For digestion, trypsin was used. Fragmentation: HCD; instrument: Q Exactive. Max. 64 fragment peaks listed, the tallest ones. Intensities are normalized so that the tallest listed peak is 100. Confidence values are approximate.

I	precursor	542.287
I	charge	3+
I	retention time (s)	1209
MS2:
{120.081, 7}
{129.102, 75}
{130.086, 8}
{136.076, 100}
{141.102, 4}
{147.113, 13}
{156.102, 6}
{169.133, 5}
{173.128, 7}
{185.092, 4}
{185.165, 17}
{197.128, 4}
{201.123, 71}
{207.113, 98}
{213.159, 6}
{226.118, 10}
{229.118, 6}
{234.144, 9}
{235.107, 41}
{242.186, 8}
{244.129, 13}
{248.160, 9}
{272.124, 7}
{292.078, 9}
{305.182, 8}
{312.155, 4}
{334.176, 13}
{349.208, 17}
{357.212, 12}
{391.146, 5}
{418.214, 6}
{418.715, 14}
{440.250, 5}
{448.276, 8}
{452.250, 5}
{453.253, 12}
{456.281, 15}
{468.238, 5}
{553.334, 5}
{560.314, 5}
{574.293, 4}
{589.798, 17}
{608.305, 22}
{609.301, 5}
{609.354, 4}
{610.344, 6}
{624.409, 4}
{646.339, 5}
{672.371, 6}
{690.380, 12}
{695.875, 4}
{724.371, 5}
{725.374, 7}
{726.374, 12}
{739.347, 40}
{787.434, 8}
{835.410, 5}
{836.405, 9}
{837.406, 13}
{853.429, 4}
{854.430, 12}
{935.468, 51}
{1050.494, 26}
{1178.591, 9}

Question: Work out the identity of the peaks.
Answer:
147.113: y1+
248.160: y2+
349.208: y3+
448.276: y4+
608.305: y5+
739.347: y6+
935.468: y8+
468.238: y8++
1050.494: y9+
1178.591: y10+
589.798: y10++
646.339: y11++
695.875: y12++
235.107: b2+
334.176: b3+
690.380: b6+
787.434: b7+
129.102: y1-H2O+
130.086: y1-NH3+
672.371: b6-H2O+
207.113: a2+
169.133: internal-PV-CO
173.128: internal-VT-CO
185.165: internal-VI-CO
197.128: internal-PV
201.123: internal-VT
213.159: internal-VI
242.186: internal-IK
244.129: internal-KD
292.078: internal-MC(+57.02)
312.155: internal-DPV
357.212: internal-IKD
391.146: internal-VMC(+57.02)
440.250: internal-KDPV
456.281: internal-VIKD
136.076: immonium Y

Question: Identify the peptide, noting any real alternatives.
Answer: {"AYVIKDPVMC(+57.02)VTTK": "99%"}

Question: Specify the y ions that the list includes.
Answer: y1, y2, y3, y4, y5, y6, y8, y9, y10, y11 and y12.